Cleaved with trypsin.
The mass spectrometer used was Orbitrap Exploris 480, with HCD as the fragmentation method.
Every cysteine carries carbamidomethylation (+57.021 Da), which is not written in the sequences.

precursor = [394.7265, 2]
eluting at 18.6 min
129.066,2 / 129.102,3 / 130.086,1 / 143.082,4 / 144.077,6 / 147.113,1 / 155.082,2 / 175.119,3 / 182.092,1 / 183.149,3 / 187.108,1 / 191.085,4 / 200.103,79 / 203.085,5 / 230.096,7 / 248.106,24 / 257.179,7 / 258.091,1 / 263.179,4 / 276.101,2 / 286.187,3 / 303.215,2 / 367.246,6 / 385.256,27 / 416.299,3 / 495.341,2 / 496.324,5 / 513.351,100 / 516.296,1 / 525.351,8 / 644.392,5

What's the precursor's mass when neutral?
Neutral mass = 2 × (m/z − 1.00728) = 787.438 Da.

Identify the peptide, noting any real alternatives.
AGM(ox)PLRK
Estimated probability: 99%

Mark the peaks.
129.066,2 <b2> / 129.102,3 <y1-H2O> / 130.086,1 <y1-NH3> / 143.082,4 <n/a> / 144.077,6 <n/a> / 147.113,1 <y1> / 155.082,2 <n/a> / 175.119,3 <n/a> / 182.092,1 <n/a> / 183.149,3 <n/a> / 187.108,1 <n/a> / 191.085,4 <n/a> / 200.103,79 <n/a> / 203.085,5 <n/a> / 230.096,7 <n/a> / 248.106,24 <a3> / 257.179,7 <y4^2> / 258.091,1 <b3-H2O> / 263.179,4 <n/a> / 276.101,2 <b3> / 286.187,3 <y2-NH3> / 303.215,2 <y2> / 367.246,6 <PLR internal> / 385.256,27 <n/a> / 416.299,3 <y3> / 495.341,2 <y4-H2O> / 496.324,5 <y4-NH3> / 513.351,100 <y4> / 516.296,1 <n/a> / 525.351,8 <n/a> / 644.392,5 <n/a>

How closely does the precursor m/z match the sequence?
m/z (calc) = 394.7260; error = +1.3 ppm.

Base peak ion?
You are looking at y4 at m/z 513.351, which corresponds to the last 4 residues (PLRK), charge 1+.